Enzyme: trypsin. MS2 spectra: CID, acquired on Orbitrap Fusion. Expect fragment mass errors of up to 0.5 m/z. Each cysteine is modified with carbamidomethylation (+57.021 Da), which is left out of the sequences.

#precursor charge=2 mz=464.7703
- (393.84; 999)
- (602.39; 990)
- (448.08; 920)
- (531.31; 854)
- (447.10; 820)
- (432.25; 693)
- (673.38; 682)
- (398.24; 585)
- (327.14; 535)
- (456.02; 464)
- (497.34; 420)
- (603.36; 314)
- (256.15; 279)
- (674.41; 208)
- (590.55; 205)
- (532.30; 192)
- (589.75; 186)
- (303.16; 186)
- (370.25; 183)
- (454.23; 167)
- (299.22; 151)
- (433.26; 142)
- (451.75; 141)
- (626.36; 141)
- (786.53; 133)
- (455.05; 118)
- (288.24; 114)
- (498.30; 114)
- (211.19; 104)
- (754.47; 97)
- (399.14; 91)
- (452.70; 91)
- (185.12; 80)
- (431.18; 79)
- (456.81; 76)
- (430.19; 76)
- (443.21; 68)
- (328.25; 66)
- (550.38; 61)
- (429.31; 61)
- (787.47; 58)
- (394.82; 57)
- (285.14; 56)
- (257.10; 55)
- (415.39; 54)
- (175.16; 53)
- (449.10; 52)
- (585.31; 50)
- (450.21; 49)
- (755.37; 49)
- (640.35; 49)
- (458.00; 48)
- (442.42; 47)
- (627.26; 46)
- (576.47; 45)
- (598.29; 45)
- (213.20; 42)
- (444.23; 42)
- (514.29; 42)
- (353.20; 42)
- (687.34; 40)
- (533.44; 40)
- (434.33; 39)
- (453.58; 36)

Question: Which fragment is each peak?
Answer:
ion	m/z
y_1+ +R	175.16
y_2+ +Q	303.16
y_3+ +E	432.25
y_4+ +V	531.31
y_5+ +A	602.39
y_6+ +A	673.38
y_7+ +L	786.53
y_7++	393.84
y_8++ +A	429.31
b_3+ +AAL	256.15
b_4+ +A	327.14
b_5+ +A	398.24
b_6+ +V	497.34
b_7+ +E	626.36
b_8+ +Q	754.47
y_2-H2O+	285.14
y_4-NH3+	514.29
y_5-NH3+	585.31
a_4+	299.22
a_5+	370.25
precursor-H2O++	456.02
b_5+ iso1	399.14
y_3+ iso1	433.26
b_6+ iso1	498.30
y_4+ iso1	532.30
y_5+ iso1	603.36
b_7+ iso1	627.26
y_6+ iso1	674.41
b_8+ iso1	755.37
y_7+ iso1	787.47

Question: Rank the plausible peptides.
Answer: AALAAVEQR
Probability: 0.99

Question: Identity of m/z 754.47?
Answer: Peak m/z 754.47 -> b_8+: the first 8 residues (AALAAVEQ), charge 1+.